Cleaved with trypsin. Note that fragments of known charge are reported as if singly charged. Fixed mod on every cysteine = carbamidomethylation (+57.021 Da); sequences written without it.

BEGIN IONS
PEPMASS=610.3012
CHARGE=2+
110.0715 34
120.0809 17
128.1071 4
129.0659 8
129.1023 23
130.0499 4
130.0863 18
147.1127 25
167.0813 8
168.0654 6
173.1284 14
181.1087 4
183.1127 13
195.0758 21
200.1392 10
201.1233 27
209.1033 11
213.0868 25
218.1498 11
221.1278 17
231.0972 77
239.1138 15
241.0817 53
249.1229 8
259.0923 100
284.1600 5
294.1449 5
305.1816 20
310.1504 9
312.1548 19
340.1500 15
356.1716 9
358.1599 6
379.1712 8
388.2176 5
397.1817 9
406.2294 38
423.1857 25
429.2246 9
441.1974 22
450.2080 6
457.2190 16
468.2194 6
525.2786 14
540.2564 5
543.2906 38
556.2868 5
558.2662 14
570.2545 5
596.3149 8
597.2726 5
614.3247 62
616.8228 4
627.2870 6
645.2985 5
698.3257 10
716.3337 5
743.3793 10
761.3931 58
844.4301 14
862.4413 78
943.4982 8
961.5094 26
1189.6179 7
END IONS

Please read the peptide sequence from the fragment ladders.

Charge 2+ and m/z 610.3012 put the neutral mass of the precursor at 1218.588 Da.

y ladder from the C-terminus, baseline water + proton = 19.018:
y1 147.1127: +128.0949 = K
y2 218.1498: +71.0371 = A
y3 305.1816: +87.0318 = S
y4 406.2294: +101.0478 = T
y5 543.2906: +137.0612 = H
y6 614.3247: +71.0341 = A
y7 761.3931: +147.0684 = F
y8 862.4413: +101.0482 = T
y9 961.5094: +99.0681 = V
From: last y ion; to: whole peptide (MH+); difference: 258.09 = maybe E + E

b ladder (N-terminus first), start = proton (1.007):
b2 259.0923: +258.0850 = maybe E + E
b3 358.1599: +99.0676 = V

These steps get as far as <gap 258.0850>VTFAHTSAK, leaving the gaps open.

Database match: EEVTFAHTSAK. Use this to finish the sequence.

- EE: calculated 258.085, observed 258.0850
Calculated mass 1218.588 Da; observed 1218.588 Da.

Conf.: very strong
Peak annotations: b2 at 259.0923 | y8 at 862.4413 | a2 at 231.0972 | y6 at 614.3247 | y7 at 761.3931 | b2-H2O at 241.0817 | y4 at 406.2294 | y5 at 543.2906 | imm H at 110.0715 | y2-NH3 at 201.1233 | y9 at 961.5094 | y1 at 147.1127 | y1-H2O at 129.1023 | b4-H2O at 441.1974 | y3 at 305.1816 | y1-NH3 at 130.0863 | int TF-CO at 221.1278 | imm F at 120.0809 | int TFAH at 457.2190 | int HT at 239.1138 | b3-H2O at 340.1500 | y5-H2O at 525.2786 | y8-H2O at 844.4301 | int AH at 209.1033 | y2 at 218.1498 | y7-H2O at 743.3793 | y2-H2O at 200.1392 | int AHTS at 397.1817 | int AHT at 310.1504 | int FAH at 356.1716 | int TF at 249.1229 | y9-H2O at 943.4982 | y6-H2O at 596.3149 | b3 at 358.1599 | y4-H2O at 388.2176 | int AH-CO at 181.1087